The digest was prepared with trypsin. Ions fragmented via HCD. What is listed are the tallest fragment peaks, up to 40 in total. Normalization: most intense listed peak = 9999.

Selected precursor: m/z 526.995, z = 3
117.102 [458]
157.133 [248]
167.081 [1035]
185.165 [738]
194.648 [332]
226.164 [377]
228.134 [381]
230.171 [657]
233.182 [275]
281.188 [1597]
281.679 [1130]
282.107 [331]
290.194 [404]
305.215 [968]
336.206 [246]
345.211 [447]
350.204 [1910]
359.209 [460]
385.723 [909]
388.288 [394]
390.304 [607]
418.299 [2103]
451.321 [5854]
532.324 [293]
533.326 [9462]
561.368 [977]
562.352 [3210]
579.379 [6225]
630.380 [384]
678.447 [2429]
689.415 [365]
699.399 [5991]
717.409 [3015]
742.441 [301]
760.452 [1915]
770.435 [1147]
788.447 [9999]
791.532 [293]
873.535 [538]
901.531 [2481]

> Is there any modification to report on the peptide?
Yes. Mods: a TMTpro tag on the N-terminus and a TMTpro tag on K9.

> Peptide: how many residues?
9 residues.

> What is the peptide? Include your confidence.
(tmtpro)-IDPSALVQK(tmtpro)
Confidence: very strong

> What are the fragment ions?
y1+ at 451.321 | y1++ at 226.164 | y2+ at 579.379 | y2++ at 290.194 | y3+ at 678.447 | y4+ at 791.532 | b1+ at 418.299 | b2+ at 533.326 | b3+ at 630.380 | b4+ at 717.409 | b5+ at 788.447 | b6+ at 901.531 | y2-H2O+ at 561.368 | y2-NH3+ at 562.352 | y2-NH3++ at 281.679 | b4-H2O+ at 699.399 | b5-H2O+ at 770.435 | a1+ at 390.304 | a4+ at 689.415 | a5+ at 760.452 | a6+ at 873.535 | internal VQ at 228.134 | cleaved tag at 305.215